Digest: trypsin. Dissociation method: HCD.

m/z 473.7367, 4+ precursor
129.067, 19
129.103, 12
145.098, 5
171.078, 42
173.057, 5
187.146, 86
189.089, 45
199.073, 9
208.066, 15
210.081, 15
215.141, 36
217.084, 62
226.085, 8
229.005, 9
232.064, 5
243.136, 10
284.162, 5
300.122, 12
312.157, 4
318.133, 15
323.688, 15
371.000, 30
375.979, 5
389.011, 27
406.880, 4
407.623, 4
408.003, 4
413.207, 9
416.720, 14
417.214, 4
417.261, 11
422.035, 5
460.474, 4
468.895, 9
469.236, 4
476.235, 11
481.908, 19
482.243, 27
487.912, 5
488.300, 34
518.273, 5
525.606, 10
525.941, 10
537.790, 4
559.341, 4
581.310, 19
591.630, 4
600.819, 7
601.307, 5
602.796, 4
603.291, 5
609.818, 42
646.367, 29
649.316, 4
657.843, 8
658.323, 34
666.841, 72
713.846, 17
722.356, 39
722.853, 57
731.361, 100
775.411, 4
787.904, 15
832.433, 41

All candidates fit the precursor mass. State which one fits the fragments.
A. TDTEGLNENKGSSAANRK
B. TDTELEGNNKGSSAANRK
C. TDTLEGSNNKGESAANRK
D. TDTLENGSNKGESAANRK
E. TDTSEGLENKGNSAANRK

(D)

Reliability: secure
Fragment annotation:
417.261	y3 +NRK
488.300	y4 +A
559.341	y5 +A
646.367	y6 +S
323.688	y6 2+
775.411	y7 +E
832.433	y8 +G
416.720	y8 2+
537.790	y10 2+ +NK
581.310	y11 2+ +S
609.818	y12 2+ +G
406.880	y12 3+
666.841	y13 2+ +N
731.361	y14 2+ +E
487.912	y14 3+
787.904	y15 2+ +L
525.606	y15 3+
217.084	b2 +TD
318.133	b3 +T
129.103	y1-H2O
600.819	y12-H2O 2+
601.307	y12-NH3 2+
658.323	y13-NH3 2+
722.356	y14-H2O 2+
722.853	y14-NH3 2+
199.073	b2-H2O
300.122	b3-H2O
413.207	b4-H2O
189.089	a2
469.236	p-H2O 4+
187.146	int. TL-CO
215.141	int. TL
243.136	int. LE
525.941	y15 3+ M+1